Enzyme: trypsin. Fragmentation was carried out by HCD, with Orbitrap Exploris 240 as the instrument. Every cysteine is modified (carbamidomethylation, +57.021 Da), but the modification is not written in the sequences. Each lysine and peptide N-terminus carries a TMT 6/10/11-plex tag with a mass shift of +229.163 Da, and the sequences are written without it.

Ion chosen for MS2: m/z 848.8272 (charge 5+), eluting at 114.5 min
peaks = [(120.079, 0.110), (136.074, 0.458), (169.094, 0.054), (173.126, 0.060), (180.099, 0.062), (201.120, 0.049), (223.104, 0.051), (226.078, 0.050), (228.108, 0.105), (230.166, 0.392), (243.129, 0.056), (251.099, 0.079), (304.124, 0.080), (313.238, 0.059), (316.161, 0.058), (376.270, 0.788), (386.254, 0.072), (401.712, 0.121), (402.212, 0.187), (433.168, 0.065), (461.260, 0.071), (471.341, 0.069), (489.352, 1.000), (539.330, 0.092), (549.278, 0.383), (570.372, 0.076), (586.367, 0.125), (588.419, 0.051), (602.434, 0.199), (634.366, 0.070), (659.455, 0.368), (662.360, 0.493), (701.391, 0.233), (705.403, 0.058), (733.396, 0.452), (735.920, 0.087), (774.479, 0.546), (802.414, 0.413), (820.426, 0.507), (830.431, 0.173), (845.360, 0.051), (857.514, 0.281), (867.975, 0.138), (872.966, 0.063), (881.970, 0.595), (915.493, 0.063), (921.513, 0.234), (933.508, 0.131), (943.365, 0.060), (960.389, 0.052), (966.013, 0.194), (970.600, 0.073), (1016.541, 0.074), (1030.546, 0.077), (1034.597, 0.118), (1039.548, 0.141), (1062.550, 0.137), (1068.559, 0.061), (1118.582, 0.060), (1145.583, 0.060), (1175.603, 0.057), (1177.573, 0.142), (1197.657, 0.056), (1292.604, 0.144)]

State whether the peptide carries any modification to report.
Yes, it carries deamidation on N9, oxidation on M27 and deamidation on N28.

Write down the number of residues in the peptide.
The peptide is 32 residues long.

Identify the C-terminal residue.
It is lysine (K).

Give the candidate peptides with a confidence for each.
GDFLASLEN(+0.98)DIKPAFGTNQEDYASYIM(+15.99)N(+0.98)GIIK
Match probability: 0.99
Competing matches: none

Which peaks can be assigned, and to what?
120.079 -> Imm-F, 136.074 -> Imm-Y, 169.094 -> PA internal, 173.126 -> SL-CO internal, 201.120 -> SL internal, 223.104 -> SY-CO internal, 230.166 -> intact tag, 243.129 -> LE internal, 251.099 -> SY internal, 316.161 -> PAF internal, 376.270 -> y(1), 402.212 -> b(2), 433.168 -> IM(+15.99)N(+0.98)G internal, 461.260 -> y(6)^2+, 471.341 -> y(2)-H2O, 489.352 -> y(2), 549.278 -> b(3), 586.367 -> DIK internal, 602.434 -> y(3), 634.366 -> a(4), 659.455 -> y(4), 662.360 -> b(4), 701.391 -> N(+0.98)DIK internal, 705.403 -> a(5), 733.396 -> b(5), 774.479 -> y(5), 802.414 -> b(6)-H2O, 820.426 -> b(6), 857.514 -> y(6)-CH4SO, 872.966 -> b(12)-H2O^2+, 881.970 -> b(12)^2+, 915.493 -> b(7)-H2O, 921.513 -> y(6), 933.508 -> b(7), 966.013 -> b(14)^2+, 970.600 -> y(7)-CH4SO, 1030.546 -> b(15)-H2O^2+, 1034.597 -> y(7), 1039.548 -> b(15)^2+, 1062.550 -> b(8), 1118.582 -> b(17)^2+, 1175.603 -> b(18)^2+, 1177.573 -> b(9), 1197.657 -> y(8), 1292.604 -> b(10)